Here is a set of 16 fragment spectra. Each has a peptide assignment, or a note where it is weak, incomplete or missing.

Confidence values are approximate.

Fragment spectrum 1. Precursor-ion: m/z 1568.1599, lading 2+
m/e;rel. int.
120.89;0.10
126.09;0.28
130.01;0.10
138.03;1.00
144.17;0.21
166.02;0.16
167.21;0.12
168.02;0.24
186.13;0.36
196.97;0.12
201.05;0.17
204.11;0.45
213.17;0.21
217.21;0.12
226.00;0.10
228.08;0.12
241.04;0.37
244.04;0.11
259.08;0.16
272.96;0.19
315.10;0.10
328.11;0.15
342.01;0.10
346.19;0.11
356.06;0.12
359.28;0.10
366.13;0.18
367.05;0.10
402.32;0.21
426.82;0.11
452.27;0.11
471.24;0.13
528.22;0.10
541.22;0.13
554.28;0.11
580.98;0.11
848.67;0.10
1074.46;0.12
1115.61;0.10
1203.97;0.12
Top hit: unassigned

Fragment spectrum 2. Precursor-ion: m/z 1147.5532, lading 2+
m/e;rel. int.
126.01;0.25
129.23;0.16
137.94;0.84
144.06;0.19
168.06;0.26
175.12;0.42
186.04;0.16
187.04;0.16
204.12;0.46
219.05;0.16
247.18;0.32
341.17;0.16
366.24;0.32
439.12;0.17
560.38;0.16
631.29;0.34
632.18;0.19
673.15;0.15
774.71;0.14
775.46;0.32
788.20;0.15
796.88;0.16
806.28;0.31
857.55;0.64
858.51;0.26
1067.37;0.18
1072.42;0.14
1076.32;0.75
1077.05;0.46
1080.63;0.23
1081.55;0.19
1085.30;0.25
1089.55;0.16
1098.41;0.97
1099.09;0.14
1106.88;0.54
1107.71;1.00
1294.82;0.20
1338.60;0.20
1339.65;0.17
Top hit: unknown

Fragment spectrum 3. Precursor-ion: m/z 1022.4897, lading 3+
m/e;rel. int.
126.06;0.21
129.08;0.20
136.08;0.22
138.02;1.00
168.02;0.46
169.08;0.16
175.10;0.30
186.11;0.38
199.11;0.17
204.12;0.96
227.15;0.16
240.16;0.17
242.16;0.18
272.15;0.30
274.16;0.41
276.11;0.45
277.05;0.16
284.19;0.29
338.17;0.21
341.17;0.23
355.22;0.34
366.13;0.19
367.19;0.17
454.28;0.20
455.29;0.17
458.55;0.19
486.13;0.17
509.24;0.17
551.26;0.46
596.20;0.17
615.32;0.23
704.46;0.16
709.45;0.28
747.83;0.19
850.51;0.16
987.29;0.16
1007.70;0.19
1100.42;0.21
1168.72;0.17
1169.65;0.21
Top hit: none found

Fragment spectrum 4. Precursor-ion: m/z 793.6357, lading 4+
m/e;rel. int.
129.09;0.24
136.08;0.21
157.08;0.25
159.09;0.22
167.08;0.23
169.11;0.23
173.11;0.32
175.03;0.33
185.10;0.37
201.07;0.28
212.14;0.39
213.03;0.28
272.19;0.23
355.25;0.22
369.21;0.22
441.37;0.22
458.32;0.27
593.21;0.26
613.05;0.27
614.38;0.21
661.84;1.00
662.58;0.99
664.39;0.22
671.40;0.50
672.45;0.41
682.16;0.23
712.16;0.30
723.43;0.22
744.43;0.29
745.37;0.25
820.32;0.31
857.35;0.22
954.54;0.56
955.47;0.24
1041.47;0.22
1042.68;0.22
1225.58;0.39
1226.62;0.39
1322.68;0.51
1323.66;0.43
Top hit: GTPVHTPKES[+79.9663]PAGTPNPTPPSSPSVGGVPWR
Match probability: 0.55
Next best: GTPVHTPKESPAGT[+79.9663]PNPTPPSSPSVGGVPWR (0.25); GTPVHT[+79.9663]PKESPAGTPNPTPPSSPSVGGVPWR (0.05); GTPVHTPKESPAGTPNPT[+79.9663]PPSSPSVGGVPWR (0.05)
From protein: Serine/threonine-protein kinase BRSK2 (Brsk2, Q69Z98)
Ions assigned for the first candidate: 661.84 y13^2; 954.54 y9; 1322.68 y13; 671.40 y6; 1323.66 y13 M+1; 1225.58 y12; 175.03 y1; 458.32 y3; 593.21 b6; 157.08 y1-18; 955.47 y9 M+1; 682.16 b20^3; 355.25 b4; 441.37 y3-17; 857.35 y8; 1041.47 y10; 614.38 y5

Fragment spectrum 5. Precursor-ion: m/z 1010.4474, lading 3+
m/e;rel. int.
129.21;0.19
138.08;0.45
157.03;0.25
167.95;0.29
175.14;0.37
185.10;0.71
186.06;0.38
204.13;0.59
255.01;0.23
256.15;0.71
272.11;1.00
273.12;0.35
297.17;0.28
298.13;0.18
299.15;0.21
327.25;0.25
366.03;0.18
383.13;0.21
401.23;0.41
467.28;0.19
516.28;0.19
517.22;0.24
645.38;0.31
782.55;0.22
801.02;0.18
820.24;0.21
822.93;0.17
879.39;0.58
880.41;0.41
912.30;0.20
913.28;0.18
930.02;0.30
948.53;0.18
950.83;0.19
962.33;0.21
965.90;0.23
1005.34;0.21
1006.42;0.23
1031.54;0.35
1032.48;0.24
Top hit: unassigned

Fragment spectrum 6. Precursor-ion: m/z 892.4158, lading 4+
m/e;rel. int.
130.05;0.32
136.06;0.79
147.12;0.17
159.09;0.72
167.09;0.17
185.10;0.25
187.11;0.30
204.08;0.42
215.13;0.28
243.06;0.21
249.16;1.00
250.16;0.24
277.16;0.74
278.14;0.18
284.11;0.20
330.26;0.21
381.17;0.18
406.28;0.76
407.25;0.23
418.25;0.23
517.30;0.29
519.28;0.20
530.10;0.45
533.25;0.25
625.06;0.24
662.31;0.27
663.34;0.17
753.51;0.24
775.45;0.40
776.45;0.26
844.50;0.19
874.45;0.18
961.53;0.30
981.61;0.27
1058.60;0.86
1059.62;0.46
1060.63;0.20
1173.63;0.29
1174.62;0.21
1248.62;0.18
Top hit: no peptide assigned

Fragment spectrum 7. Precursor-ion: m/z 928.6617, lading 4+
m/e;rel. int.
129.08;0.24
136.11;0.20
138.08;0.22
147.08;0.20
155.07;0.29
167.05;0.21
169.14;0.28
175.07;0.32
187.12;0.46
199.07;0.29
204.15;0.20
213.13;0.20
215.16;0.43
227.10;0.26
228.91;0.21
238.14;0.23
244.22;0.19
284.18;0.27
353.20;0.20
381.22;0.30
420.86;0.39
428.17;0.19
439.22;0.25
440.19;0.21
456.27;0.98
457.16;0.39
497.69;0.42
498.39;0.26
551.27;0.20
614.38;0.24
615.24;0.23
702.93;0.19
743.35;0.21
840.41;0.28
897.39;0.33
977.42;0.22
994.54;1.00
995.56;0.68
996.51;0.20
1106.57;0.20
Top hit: no peptide assigned

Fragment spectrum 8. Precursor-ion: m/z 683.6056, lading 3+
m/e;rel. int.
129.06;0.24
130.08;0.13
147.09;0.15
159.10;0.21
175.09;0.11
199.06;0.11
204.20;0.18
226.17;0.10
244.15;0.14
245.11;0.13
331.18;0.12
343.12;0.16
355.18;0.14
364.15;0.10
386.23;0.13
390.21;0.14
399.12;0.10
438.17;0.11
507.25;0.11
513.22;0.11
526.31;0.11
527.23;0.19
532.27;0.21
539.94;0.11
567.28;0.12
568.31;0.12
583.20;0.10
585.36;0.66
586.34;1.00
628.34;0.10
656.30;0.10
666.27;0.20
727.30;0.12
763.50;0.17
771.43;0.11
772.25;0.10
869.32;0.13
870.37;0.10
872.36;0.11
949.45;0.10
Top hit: unassigned

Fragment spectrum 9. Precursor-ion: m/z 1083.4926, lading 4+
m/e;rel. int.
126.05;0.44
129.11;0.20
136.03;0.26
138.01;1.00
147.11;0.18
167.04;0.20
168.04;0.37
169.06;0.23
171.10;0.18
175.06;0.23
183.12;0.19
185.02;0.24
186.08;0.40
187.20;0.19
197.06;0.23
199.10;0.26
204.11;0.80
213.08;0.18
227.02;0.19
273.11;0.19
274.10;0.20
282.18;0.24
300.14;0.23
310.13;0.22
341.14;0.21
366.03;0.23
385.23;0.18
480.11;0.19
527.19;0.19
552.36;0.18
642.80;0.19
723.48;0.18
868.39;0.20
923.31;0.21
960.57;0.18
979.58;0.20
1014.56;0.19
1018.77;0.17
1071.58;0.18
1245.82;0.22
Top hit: not identified

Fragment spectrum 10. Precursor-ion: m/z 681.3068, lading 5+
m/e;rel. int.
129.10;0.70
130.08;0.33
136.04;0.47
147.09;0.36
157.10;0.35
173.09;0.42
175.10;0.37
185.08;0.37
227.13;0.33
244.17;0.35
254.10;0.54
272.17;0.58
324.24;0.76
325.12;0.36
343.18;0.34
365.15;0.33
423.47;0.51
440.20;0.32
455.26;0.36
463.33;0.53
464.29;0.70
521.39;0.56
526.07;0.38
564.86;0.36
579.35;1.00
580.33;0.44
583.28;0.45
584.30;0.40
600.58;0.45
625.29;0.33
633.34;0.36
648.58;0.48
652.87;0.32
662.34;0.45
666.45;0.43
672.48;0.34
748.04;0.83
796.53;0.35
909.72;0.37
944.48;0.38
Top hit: no peptide assigned

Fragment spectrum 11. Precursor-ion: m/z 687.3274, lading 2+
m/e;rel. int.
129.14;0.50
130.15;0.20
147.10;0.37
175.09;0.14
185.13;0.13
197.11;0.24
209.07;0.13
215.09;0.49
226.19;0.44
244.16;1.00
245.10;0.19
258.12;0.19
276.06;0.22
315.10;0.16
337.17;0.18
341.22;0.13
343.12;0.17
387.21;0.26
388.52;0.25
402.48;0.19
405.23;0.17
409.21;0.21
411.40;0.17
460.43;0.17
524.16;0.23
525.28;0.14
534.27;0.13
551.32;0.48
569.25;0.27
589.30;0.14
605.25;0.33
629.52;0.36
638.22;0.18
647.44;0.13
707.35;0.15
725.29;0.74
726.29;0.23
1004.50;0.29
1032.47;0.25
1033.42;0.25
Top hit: GREPESS[+79.9663]PPLPK
Match probability: 0.80
Next best: GREPES[+79.9663]SPPLPK (0.20)
From protein: PH domain leucine-rich repeat-containing protein phosphatase 2 (Phlpp2, Q8BXA7)
Ions assigned for the first candidate: 244.16 y2; 725.29 b7-98; 129.14 y1-18; 551.32 y5; 226.19 y2-18; 147.10 y1; 569.25 b5; 1032.47 b10-98; 197.11 b2-17; 726.29 b7-98 M+1; 343.12 b3; 460.43 b9-98^2; 315.10 a3; 707.35 y7-98; 534.27 y5-17

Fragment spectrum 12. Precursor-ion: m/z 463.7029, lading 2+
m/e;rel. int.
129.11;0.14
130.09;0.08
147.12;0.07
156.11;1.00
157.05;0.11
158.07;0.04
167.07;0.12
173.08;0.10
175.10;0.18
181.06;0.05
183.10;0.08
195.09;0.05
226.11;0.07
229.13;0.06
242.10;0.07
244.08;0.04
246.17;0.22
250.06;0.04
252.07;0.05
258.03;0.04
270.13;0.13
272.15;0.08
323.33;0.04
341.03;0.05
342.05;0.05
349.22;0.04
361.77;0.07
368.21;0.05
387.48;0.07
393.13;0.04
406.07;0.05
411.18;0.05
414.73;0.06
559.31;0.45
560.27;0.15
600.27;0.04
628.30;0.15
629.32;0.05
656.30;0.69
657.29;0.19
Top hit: unassigned

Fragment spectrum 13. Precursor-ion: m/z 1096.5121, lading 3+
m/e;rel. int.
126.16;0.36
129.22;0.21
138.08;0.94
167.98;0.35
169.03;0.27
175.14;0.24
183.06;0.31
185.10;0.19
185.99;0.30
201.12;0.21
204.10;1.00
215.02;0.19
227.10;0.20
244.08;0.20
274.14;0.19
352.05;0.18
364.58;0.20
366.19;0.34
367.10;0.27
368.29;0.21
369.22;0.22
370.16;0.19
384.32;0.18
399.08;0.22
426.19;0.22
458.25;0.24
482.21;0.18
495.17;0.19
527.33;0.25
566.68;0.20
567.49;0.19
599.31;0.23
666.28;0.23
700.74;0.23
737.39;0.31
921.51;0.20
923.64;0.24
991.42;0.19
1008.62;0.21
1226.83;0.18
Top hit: no confident match

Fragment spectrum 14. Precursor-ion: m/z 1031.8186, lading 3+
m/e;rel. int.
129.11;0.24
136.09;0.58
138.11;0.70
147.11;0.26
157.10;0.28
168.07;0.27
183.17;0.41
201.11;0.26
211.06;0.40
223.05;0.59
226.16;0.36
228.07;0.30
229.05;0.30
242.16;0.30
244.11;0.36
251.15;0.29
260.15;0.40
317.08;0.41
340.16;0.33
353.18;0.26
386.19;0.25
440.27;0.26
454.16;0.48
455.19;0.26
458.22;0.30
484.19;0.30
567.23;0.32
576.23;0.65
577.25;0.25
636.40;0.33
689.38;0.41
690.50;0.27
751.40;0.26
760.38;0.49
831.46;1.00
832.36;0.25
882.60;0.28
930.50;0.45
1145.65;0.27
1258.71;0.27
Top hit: unidentified

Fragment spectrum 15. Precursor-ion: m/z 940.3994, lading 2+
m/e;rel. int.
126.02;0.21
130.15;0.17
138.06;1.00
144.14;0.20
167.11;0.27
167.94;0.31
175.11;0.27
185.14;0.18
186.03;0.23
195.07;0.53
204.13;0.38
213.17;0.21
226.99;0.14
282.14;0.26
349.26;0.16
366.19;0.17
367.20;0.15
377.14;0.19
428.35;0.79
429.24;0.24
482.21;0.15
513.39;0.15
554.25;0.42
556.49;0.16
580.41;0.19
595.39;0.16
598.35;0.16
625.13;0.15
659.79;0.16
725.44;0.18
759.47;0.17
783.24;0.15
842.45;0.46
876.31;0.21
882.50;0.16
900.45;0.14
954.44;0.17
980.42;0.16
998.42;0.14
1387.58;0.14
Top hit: no confident match

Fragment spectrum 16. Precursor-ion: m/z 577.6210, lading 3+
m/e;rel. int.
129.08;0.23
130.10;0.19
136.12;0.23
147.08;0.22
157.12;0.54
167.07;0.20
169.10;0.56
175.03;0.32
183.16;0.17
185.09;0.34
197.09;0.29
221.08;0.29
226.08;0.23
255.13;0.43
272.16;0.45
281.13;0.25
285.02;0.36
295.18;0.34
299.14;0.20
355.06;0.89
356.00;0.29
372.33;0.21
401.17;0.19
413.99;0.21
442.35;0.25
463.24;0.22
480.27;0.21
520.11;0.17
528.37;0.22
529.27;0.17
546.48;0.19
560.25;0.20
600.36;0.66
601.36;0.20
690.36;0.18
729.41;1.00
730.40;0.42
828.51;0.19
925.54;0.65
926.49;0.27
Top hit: ALQTS[+79.9663]PQPVEGTGLPR
Match probability: 0.85
Next best: ALQT[+79.9663]SPQPVEGTGLPR (0.10)
Chemical formula: C71H120N21O27P; Precursor mass error: +0.7 ppm; Share of listed intensity explained: 47%; From protein: Inositol hexakisphosphate and diphosphoinositol-pentakisphosphate kinase 1 (Ppip5k1, A2ARP1)
Ions assigned for the first candidate: 729.41 y7; 600.36 y6; 925.54 y9; 157.12 a2 or y1-18; 272.16 y2; 255.13 y2-17; 295.18 b3-18; 185.09 b2; 175.03 y1; 926.49 y9 M+1; 442.35 y4; 463.24 y9^2; 601.36 y6 M+1; 167.07 b2-18; 828.51 y8

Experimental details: Sampled organism(s): Mus musculus. Spectra were acquired on Orbitrap Fusion Lumos. Low-resolution MS/MS; allow 0.5 m/z on fragment masses.